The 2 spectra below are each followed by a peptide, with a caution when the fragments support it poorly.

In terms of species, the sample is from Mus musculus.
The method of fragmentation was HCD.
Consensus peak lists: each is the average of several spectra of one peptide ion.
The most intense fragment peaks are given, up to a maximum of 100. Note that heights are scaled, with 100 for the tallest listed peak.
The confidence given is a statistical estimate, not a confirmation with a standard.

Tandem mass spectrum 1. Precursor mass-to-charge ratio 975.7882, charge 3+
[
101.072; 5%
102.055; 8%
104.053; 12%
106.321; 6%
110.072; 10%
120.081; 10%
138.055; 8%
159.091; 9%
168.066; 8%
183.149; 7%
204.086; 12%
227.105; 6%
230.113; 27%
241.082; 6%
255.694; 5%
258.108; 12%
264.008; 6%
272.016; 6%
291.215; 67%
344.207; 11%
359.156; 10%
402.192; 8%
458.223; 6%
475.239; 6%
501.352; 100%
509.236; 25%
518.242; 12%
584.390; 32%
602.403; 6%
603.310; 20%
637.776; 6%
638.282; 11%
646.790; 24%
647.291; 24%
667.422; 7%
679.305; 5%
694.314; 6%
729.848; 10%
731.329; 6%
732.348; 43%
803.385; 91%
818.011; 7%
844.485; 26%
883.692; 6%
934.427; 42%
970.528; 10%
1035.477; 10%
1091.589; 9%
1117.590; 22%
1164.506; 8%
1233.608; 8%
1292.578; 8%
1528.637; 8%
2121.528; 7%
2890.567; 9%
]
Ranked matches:
- [+144.1021]-AQMQEAMTQEVSDVFS[+79.9663]DTTTPIK[+144.1021] - possible
- [+144.1021]-AQMQEAMTQEVSDVFSDTTT[+79.9663]PIK[+144.1021] - unlikely
- [+144.1021]-AQMQEAMTQEVSDVFSDT[+79.9663]TTPIK[+144.1021] - unlikely
- [+144.1021]-AQMQEAMTQEVSDVFSDTT[+79.9663]TPIK[+144.1021] - unlikely
Same sequence; the site is what is uncertain.
Assignments (best match):
101.072: Imm-Q
102.055: Imm-E
104.053: Imm-M
120.081: Imm-F
230.113: int(TQ)
258.108: int(QE)
291.215: y1
344.207: b2
359.156: int(TQE)
458.223: b3-NH3
501.352: y3
584.390: y4-H2O
602.403: y4
603.310: b4
732.348: b5
803.385: b6
934.427: b7
1035.477: b8
1233.608: y9
1292.578: b10

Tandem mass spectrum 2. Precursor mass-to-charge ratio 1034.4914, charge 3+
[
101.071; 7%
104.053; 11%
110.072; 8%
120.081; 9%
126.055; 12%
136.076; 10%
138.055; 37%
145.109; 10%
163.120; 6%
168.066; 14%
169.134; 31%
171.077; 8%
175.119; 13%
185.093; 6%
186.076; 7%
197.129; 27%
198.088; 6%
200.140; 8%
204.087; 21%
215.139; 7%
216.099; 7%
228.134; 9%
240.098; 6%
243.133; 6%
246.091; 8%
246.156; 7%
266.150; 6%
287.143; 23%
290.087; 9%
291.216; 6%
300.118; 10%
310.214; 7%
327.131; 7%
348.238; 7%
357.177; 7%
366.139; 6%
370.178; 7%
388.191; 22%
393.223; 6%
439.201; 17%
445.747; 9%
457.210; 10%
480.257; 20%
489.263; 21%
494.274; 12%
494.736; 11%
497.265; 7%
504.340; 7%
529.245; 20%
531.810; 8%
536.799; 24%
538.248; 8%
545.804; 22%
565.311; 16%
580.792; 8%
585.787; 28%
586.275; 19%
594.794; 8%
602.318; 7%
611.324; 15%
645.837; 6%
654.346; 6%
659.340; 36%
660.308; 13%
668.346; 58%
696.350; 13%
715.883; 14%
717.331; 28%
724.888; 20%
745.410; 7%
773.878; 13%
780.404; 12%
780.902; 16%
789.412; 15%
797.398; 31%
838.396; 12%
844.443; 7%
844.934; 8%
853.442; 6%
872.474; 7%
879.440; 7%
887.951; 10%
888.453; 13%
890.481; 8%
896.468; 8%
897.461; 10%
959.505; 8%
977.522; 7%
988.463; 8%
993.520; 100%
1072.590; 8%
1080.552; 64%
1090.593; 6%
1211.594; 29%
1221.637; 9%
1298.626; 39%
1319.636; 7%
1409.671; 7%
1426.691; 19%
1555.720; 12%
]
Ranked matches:
- [+144.1021]-SK[+144.1021]SS[+79.9663]TESLMNLEQSMSPVTMATFAR - possible
- [+144.1021]-SK[+144.1021]S[+79.9663]STESLMNLEQSMSPVTMATFAR - unlikely
- [+144.1021]-S[+79.9663]K[+144.1021]SSTESLMNLEQSMSPVTMATFAR - unlikely
- [+144.1021]-SK[+144.1021]SST[+79.9663]ESLMNLEQSMSPVTMATFAR - unlikely
Same sequence; the site is what is uncertain.
Assignments (best match):
101.071: Imm-Q
104.053: Imm-M
120.081: Imm-F
145.109: tag ion
169.134: int(PV-CO)
175.119: y1
185.093: int(SP)
197.129: int(PV)
198.088: int(QS-H2O)
200.140: int(NL-CO)
215.139: int(LE-CO)
216.099: int(QS)
228.134: int(NL)
243.133: int(LE)
246.091: int(MN)
246.156: y2
357.177: int(NLE)
393.223: y3
445.747: b6-H3PO4++
489.263: b7-H3PO4++
494.274: y4
494.736: b6++
497.265: y9++
504.340: b2
529.245: b7-H2O++
538.248: b7++
545.804: b8-H3PO4++
565.311: y5
585.787: b8-H2O++
586.275: b8-NH3++
594.794: b8++
611.324: b9-H3PO4++
660.308: b9++
668.346: b10-H3PO4++
696.350: y6
717.331: b10++
724.888: b11-H3PO4++
773.878: b11++
789.412: b12-H3PO4++
797.398: y7
838.396: b12++
853.442: b13-H3PO4++
879.440: y8-NH3
890.481: b6-H3PO4
896.468: y8
977.522: b7-H3PO4
988.463: b6
993.520: y9
1080.552: y10
1090.593: b8-H3PO4
1211.594: y11
1221.637: b9-H3PO4
1298.626: y12
1409.671: y13-NH3
1426.691: y13
1555.720: y14